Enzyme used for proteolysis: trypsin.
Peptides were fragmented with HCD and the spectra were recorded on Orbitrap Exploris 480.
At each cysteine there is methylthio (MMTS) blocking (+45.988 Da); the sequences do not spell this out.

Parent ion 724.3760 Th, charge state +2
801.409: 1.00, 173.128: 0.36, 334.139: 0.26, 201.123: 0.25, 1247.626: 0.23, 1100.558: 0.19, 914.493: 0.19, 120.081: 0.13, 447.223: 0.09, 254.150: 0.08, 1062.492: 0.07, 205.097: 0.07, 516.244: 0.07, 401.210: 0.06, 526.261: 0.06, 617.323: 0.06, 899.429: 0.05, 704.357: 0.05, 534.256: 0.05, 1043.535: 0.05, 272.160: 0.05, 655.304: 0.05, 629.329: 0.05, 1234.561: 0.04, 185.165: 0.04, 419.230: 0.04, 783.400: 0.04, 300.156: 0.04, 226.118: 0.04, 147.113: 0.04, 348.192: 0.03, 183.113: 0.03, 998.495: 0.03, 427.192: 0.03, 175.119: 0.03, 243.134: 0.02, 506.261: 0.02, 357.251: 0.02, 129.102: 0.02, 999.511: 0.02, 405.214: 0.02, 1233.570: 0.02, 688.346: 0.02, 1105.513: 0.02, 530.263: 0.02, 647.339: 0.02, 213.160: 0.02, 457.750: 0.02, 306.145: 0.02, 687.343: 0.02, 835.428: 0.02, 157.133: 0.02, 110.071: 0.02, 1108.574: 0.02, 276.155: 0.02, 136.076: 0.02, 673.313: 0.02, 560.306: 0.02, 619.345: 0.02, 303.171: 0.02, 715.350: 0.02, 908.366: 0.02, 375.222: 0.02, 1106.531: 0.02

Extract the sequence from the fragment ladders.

The precursor sits at m/z 724.3760 with charge 2+, so the neutral mass is 1446.737 Da.

y ions, from the C-terminus, starting at water plus a proton (19.018):
y1 147.113: +128.095 = K
y2 276.155: +129.042 = E
y3 375.222: +99.067 = V
y ion 560.306: +185.084 = a gap that could be A + N, or G + Q
y ion 617.323: +57.017 = G
y ion 704.357: +87.034 = S
y ion 801.409: +97.052 = P
y ion 914.493: +113.084 = L/I
y ion 1043.535: +129.042 = E
y ion 1100.558: +57.023 = G
y ion 1247.626: +147.068 = F
Subtracting the last y ion from MH+: 200.12 = a gap that could be L/I + S, or T + V

b-ion series, N-terminus onward, starting at 1.007 (a proton):
b2 201.123: +200.116 = a gap that could be L/I + S, or T + V
b3 348.192: +147.069 = F
b4 405.214: +57.022 = G
b5 534.256: +129.042 = E
b6 647.339: +113.083 = L/I

Result: {200.116}FGELPSG{185.084}VEK, incomplete where a mass is shown. I and L are not distinguished.

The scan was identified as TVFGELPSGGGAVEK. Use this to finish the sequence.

The gap of 200.116 is TV, calculated 200.116.
The gap of 185.084 is GGA, calculated 185.080.
Total: 1446.735 Da calculated, 1446.737 Da from the precursor.

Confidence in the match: very high
Labelled peaks: immonium F 120.081; y1-H2O 129.102; y1 147.113; a2 173.128; b2-H2O 183.113; b2 201.123; internal FG 205.097; internal EL 243.134; y2 276.155; internal GEL 300.156; internal FGE 334.139; b3 348.192; y3 375.222; y9++ 401.210; b4 405.214; internal PSGGGA 427.192; internal FGEL 447.223; y10++ 457.750; a5 506.261; b5-H2O 516.244; b5 534.256; y6 560.306; y7 617.323; a6 619.345; b6-H2O 629.329; b6 647.339; y8 704.357; y9-H2O 783.400; y9 801.409; y10 914.493; y11 1043.535; y12 1100.558; y13 1247.626